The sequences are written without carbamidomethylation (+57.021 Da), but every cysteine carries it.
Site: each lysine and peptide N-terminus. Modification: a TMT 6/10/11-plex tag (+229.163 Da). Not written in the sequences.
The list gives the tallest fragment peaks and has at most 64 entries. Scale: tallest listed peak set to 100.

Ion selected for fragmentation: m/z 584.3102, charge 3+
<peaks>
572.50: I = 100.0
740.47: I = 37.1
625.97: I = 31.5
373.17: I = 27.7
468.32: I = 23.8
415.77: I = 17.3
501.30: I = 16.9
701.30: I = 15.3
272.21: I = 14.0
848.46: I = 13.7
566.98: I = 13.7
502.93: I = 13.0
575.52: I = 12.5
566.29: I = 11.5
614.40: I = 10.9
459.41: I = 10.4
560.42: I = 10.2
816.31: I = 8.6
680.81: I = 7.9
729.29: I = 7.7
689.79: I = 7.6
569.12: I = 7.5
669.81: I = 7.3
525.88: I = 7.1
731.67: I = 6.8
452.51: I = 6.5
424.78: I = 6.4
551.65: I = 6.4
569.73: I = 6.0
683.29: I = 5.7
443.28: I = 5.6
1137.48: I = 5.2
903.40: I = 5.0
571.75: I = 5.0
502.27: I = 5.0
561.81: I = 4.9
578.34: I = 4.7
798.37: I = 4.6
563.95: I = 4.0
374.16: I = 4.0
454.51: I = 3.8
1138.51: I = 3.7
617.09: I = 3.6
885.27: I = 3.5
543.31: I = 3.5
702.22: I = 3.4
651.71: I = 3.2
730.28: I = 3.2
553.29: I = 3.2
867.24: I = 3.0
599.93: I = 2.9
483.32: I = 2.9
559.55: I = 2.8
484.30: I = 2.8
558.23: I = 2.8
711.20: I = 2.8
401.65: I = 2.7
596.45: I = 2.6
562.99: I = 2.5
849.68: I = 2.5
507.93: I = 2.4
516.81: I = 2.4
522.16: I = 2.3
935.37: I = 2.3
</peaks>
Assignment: IEAGTFSSDLQTPR, very strong, 99%
Mods: only the fixed ones; Chemical formula: C73[13C]4H124N19[15N]O26; Precursor error: -0.7 ppm; Protein match: Palmitoyltransferase ZDHHC8 (ZDHHC8, Q9ULC8); Protein's organism: Homo sapiens; Precursor neutral mass: 1749.909 Da
Marked peaks: 740.47: b_12++ | 625.97: b_10++ | 373.17: y_3 | 468.32: b_7++ | 501.30: y_4 | 701.30: b_5 | 272.21: y_2 | 848.46: b_6 | 502.93: b_8-H2O++ | 614.40: y_5 | 459.41: b_7-H2O++ | 560.42: b_9-H2O++ | 816.31: y_7 | 729.29: y_6 | 525.88: y_9++ | 1137.48: b_9 | 903.40: y_8 | 502.27: y_4 13C | 374.16: y_3 13C | 1138.51: b_9 13C | 543.31: b_3 | 702.22: b_5 13C | 730.28: y_6 13C | 483.32: y_4-H2O | 935.37: b_7

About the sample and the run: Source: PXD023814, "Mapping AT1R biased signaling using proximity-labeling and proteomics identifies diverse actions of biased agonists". Species of origin: Homo sapiens. The sample: material: cells (streptavidin-enriched proximity-labeled proteins); genotype: doxycycline-inducible AT1R-APEX overexpression; extract: biotin-streptavidin enrichment; method: TMT multiplexed labeling, Orbitrap. Protein digestion was performed with trypsin. Spectra were acquired by CID fragmentation. MS2 resolution: low (0.5 m/z tolerance).